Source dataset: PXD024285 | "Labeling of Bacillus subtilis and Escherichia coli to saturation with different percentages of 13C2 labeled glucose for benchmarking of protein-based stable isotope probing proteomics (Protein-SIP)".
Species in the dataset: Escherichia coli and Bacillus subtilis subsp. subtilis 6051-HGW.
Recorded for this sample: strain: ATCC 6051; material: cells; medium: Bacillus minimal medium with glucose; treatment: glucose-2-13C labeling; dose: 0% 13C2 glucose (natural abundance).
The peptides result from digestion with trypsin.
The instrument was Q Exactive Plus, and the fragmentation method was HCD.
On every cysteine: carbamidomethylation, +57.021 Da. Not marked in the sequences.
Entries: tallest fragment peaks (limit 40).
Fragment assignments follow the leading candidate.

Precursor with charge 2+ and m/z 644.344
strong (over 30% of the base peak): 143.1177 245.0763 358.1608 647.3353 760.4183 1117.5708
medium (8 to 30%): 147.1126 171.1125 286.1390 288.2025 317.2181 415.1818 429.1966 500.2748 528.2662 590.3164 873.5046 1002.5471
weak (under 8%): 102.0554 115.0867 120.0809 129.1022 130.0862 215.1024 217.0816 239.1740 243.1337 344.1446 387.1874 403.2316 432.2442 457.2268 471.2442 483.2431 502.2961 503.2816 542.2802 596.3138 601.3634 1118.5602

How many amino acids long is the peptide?
Peptide length = 13 residues.

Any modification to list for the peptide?
No modifications to list.

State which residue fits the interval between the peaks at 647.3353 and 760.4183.
Delta = 113.0830; match: leucine or isoleucine (L/I) (residue mass 113.0841).

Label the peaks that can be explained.
647.3353 = y7, 760.4183 = y8, 143.1177 = a2, 1117.5708 = y11, 245.0763 = int DE, 358.1608 = int DEL, 171.1125 = b2, 286.1390 = b3, 317.2181 = y3, 873.5046 = y9, 415.1818 = b4, 528.2662 = b5, 590.3164 = y6, 500.2748 = a5, 1002.5471 = y10, 147.1126 = y1, 503.2816 = y5, 387.1874 = a4, 217.0816 = int DE-28, 432.2442 = y4, 129.1022 = y1-18, 130.0862 = y1-17, 243.1337 = int EL, 215.1024 = int VD, 344.1446 = int VDE, 102.0554 = E immonium, 457.2268 = int VDEL, 471.2442 = int DELL

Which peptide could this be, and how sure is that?
1. AVDELLGSADGLK (prob. 0.99)